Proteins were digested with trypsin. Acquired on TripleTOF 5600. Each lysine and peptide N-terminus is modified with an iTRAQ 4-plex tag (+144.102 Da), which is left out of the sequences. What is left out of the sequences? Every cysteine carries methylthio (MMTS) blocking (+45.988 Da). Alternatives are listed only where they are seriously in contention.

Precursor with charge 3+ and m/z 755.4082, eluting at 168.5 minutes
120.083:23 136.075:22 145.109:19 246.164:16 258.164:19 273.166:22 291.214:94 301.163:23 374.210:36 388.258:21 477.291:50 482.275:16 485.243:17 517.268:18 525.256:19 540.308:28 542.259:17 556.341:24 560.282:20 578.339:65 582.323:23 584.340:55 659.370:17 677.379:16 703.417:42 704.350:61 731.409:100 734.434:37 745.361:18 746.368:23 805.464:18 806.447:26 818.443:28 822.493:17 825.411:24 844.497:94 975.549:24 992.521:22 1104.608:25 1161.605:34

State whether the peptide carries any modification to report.
None.

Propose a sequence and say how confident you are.
1) QTPLFLMQGLADAGVTWK | 0.99

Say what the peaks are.
291.214 y1+, 477.291 y2+, 578.339 y3+, 734.434 y5+, 805.464 y6+, 1104.608 y9+, 273.166 b1+, 374.210 b2+, 584.340 b4+, 731.409 b5+, 844.497 b6+, 975.549 b7+, 703.417 a5+, 120.083 immonium F, 145.109 tag ion